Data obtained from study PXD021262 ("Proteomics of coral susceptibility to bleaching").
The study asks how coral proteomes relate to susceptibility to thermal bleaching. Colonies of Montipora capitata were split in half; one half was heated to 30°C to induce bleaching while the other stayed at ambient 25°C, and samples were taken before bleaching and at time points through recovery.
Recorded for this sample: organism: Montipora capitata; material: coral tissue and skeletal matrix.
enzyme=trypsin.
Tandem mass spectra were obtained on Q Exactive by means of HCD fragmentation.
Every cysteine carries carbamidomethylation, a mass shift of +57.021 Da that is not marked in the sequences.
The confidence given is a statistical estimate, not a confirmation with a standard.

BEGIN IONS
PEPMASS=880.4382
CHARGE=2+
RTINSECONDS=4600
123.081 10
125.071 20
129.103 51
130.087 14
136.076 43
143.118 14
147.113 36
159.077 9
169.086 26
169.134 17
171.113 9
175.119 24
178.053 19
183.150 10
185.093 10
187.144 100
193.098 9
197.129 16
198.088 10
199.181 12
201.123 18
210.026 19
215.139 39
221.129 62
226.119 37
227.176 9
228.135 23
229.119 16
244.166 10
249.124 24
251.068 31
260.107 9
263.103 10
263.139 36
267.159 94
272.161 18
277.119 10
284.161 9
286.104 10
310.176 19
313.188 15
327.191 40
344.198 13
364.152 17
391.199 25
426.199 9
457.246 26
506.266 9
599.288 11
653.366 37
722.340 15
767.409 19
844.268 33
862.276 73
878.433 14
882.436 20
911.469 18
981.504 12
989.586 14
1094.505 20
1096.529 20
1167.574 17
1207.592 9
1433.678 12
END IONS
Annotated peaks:
mz,ion
147.113,y1+ +K
310.176,y2+ +Y
457.246,y3+ +F
653.366,y5+ +PV
767.409,y6+ +N
882.436,y7+ +D
981.504,y8+ +V
1096.529,y9+ +D
1167.574,y10+ +A
215.139,b2+ +TL
272.161,b3+ +G
878.433,b9+
129.103,y1-H2O+
130.087,y1-NH3+
197.129,b2-H2O+
187.144,a2+
244.166,a3+
344.198,internal PVF
426.199,internal VDNP
136.076,imm(Y)
Potential peptides: {"TLGTGYADVDNPVFYK": 0.90}
Modifications: none
Calculated mass: 1758.8465 Da
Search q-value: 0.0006
Order not shown by the fragments: T1-L2, T4-Y6, P12-V13